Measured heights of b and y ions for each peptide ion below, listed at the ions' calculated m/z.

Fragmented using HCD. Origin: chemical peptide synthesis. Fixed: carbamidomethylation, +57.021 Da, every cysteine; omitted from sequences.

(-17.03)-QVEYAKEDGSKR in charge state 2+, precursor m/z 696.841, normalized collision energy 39
175.1190, 56 [y1] | 211.1077, 28 [b2] | 303.2139, 5 [y2] | 340.1503, 43 [b3] | 390.2459, 4 [y3] | 410.2196, 13 [y7++] | 445.7382, 9 [y8++] | 447.2674, 100 [y4] |
503.2137, 17 [b4] | 527.2698, 7 [y9++] | 562.2944, 78 [y5] | 591.7911, 3 [y10++] | 691.3369, 74 [y6] | 819.4319, 42 [y7] | 831.3883, 6 [b7] | 890.4690, 41 [y8] |
1053.5323, 12 [y9]

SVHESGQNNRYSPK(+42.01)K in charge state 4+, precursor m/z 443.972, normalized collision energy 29
147.1128, 28 [y1] | 159.1128, 27 [y2++] | 187.1077, 3 [b2] | 207.6392, 9 [y3++] | 251.1552, 3 [y4++] | 270.6243, 2 [b5++] | 299.1350, 3 [b6++] | 317.2183, 17 [y2] |
324.1666, 22 [b3] | 363.1643, 7 [b7++] | 410.7374, 6 [y6++] | 414.2711, 57 [y3] | 453.2092, 16 [b4] | 467.7589, 35 [y7++] | 501.3031, 8 [y4] | 524.7803, 100 [y8++] |
529.5939, 12 [y13+++] | 540.2413, 13 [b5] | 555.2578, 13 [b10++] | 562.6166, 3 [y14+++] | 588.8096, 12 [y9++] | 597.2627, 17 [b6] | 617.3204, 8 [y10++] | 636.7894, 2 [b11++] |
664.3665, 6 [y5]

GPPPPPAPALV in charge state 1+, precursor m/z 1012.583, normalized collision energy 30
155.0815, 9 [b2] | 252.1343, 16 [b3] | 349.1870, 28 [b4] | 399.2602, 7 [y4] | 446.2398, 10 [b5] | 567.3501, 5 [y6] | 614.3297, 31 [b7] | 664.4028, 57 [y7] |
761.4556, 52 [y8] | 782.4196, 4 [b9] | 858.5084, 100 [y9] | 895.5036, 7 [b10]

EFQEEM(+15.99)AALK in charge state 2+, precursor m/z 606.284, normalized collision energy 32
147.1128, 76 [y1] | 260.1969, 84 [y2] | 277.1183, 18 [b2] | 331.2340, 47 [y3] | 402.2711, 47 [y4] | 405.1768, 8 [b3] | 468.2288, 8 [y8++] | 541.7630, 9 [y9++] |
549.3065, 37 [y5] | 678.3491, 61 [y6] | 807.3917, 100 [y7] | 881.3345, 4 [b7] | 935.4503, 39 [y8]

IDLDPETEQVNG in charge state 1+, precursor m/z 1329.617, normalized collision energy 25
229.1183, 1 [b2] | 417.2092, 4 [y4] | 546.2518, 2 [y5] | 554.2820, 2 [b5] | 647.2995, 11 [y6] | 683.3246, 13 [b6] | 784.3723, 19 [b7] | 873.3948, 82 [y8] |
913.4149, 56 [b8] | 988.4218, 8 [y9] | 1041.4735, 71 [b9] | 1101.5059, 4 [y10] | 1140.5419, 100 [b10] | 1254.5848, 20 [b11]